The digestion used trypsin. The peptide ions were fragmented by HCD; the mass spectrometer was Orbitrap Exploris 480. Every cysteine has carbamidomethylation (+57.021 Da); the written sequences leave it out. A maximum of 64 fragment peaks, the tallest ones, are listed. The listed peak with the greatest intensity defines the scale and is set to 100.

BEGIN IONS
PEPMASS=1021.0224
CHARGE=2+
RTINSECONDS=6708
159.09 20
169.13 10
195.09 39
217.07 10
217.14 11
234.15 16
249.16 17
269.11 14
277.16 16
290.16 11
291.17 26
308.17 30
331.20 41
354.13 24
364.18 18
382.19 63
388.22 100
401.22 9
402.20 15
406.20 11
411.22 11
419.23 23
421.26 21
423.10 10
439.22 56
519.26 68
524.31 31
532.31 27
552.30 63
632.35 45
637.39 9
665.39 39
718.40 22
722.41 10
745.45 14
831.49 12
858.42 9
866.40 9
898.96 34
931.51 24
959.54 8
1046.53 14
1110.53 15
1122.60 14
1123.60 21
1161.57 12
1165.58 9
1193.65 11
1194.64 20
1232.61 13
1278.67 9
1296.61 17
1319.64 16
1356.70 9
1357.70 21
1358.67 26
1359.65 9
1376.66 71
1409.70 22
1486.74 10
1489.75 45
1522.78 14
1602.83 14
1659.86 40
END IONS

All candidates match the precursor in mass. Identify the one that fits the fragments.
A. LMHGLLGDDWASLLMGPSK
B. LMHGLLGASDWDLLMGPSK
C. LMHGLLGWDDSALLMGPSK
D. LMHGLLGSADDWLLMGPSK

LMHGLLGSADDWLLMGPSK (D). The number of matched b and y ions is 19 for A, 21 for B, 19 for C and 24 for D.

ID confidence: high, 99%
Identified fragments:
imm(W) 159.09
HG internal 195.09
a2 217.14
y2 234.15
MH internal 269.11
HGL internal 308.17
y3 331.20
b3-H2O 364.18
b3 382.19
y4 388.22
a4 411.22
HGLL internal 421.26
b4 439.22
y5 519.26
a5 524.31
b5 552.30
y6 632.35
a6 637.39
b6 665.39
b7 722.41
y17²⁺ 898.96
y8 931.51
y9 1046.53
b11 1110.53
y10 1161.57
y11 1232.61
b12 1296.61
y12 1319.64
y13 1376.66
b13 1409.70
y14 1489.75
b14 1522.78
y15 1602.83
y16 1659.86